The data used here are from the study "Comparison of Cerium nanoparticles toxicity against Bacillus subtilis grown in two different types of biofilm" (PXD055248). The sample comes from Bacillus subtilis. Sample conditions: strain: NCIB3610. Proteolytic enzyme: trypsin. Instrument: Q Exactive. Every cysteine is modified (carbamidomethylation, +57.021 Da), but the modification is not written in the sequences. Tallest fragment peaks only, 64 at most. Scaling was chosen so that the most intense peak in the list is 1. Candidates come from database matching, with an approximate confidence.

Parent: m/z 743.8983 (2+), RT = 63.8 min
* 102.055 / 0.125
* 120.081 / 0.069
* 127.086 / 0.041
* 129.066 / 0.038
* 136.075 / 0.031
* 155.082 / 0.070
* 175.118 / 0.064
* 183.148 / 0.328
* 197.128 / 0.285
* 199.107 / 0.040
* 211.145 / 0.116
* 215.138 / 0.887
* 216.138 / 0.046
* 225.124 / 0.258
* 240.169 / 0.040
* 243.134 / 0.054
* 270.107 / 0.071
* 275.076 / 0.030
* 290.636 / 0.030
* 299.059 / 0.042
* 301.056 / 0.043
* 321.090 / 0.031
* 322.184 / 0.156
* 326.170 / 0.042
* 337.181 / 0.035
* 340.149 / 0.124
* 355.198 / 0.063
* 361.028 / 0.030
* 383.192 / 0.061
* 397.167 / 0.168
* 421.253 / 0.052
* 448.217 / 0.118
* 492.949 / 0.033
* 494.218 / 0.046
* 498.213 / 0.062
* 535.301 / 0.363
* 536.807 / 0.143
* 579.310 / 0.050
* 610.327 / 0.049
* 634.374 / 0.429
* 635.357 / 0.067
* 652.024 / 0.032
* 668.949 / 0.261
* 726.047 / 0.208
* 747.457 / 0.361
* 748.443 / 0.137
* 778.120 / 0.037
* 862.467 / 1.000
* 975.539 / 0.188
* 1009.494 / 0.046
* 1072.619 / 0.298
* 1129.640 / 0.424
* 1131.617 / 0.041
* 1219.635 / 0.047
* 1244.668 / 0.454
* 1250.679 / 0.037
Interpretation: EIDGPIDIVNVFR (near certain, 99%)
Chemical formula: C67H107N17O21; Theoretical neutral mass: 1485.7827 Da; Explained intensity: 74%; Bond coverage: 10 of 12; Organism: Bacillus subtilis; Stretches of unproven order: E1-I2, P5-I6
Peak assignments: y(1) at 175.118, y(2) at 322.184, y(3) at 421.253, y(4) at 535.301, y(5) at 634.374, y(6) at 747.457, y(7) at 862.467, y(9) at 1072.619, y(9)(2+) at 536.807, y(10) at 1129.640, y(11) at 1244.668, b(2) at 243.134, b(2)-H2O at 225.124, b(3)-H2O at 340.149, b(4)-H2O at 397.167, b(5)-H2O at 494.218, a(1) at 102.055, a(2) at 215.138, int GP-CO at 127.086, int GP at 155.082, int PI-CO at 183.148, int PI at 211.145, int DGP at 270.107, int PID at 326.170, int IDGP at 383.192, imm(F) at 120.081